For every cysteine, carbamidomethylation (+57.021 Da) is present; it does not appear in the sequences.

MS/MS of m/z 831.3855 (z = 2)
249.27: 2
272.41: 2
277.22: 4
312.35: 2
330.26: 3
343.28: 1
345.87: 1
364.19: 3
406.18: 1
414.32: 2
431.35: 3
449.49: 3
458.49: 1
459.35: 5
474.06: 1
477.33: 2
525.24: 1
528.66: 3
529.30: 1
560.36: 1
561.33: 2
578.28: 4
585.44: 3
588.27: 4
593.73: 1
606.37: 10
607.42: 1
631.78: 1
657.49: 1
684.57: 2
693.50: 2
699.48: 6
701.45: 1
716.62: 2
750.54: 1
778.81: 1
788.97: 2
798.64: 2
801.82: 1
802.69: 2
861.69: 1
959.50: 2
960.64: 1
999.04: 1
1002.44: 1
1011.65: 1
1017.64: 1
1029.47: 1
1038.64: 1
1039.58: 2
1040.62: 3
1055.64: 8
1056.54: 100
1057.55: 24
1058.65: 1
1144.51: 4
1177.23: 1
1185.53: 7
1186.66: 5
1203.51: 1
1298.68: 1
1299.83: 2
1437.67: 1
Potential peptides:
* FESLEPEMNNQASR[Label:13C(6)15N(4)] (0.99)
Formula: C62[13C]6H106N16[15N]4O26S
Theoretical neutral mass: 1660.7391 Da
Share of listed intensity explained: 67%
Backbone bonds with an ion: 6 of 13
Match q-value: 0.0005
Source protein: Spectrin beta chain, non-erythrocytic 1 (Sptbn1, Q62261)
Position in protein: 891-904
Neutral mass: 1660.756 Da
Order taken from the database: F1-E2, P6-M8, N10-R14
Matched peaks:
249.27: 2 (?)
272.41: 2 (?)
277.22: 4 (b2)
312.35: 2 (?)
330.26: 3 (?)
343.28: 1 (?)
345.87: 1 (?)
364.19: 3 (b3)
406.18: 1 (?)
414.32: 2 (?)
431.35: 3 (?)
449.49: 3 (?)
458.49: 1 (?)
459.35: 5 (b4-H2O)
474.06: 1 (?)
477.33: 2 (?)
525.24: 1 (?)
528.66: 3 (?)
529.30: 1 (?)
560.36: 1 (?)
561.33: 2 (?)
578.28: 4 (a5)
585.44: 3 (y5)
588.27: 4 (b5-H2O)
593.73: 1 (?)
606.37: 10 (b5)
607.42: 1 (b5 isotope)
631.78: 1 (?)
657.49: 1 (?)
684.57: 2 (?)
693.50: 2 (?)
699.48: 6 (y6)
701.45: 1 (?)
716.62: 2 (?)
750.54: 1 (?)
778.81: 1 (?)
788.97: 2 (?)
798.64: 2 (?)
801.82: 1 (?)
802.69: 2 (?)
861.69: 1 (?)
959.50: 2 (?)
960.64: 1 (?)
999.04: 1 (?)
1002.44: 1 (?)
1011.65: 1 (?)
1017.64: 1 (?)
1029.47: 1 (?)
1038.64: 1 (?)
1039.58: 2 (?)
1040.62: 3 (?)
1055.64: 8 (?)
1056.54: 100 (y9)
1057.55: 24 (y9 isotope)
1058.65: 1 (?)
1144.51: 4 (?)
1177.23: 1 (?)
1185.53: 7 (y10)
1186.66: 5 (y10 isotope)
1203.51: 1 (?)
1298.68: 1 (?)
1299.83: 2 (?)
1437.67: 1 (?)

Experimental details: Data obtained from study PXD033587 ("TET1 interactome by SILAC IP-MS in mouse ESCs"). This one is from Mus musculus. The sample: material: embryonic stem cells; silac mix: empty vector IP (light) vs Tet1 FLAG IP (heavy). Digest: trypsin. Instrument: LTQ Orbitrap Velos, CID. Fragment masses are of low resolution, good to about 0.5 m/z.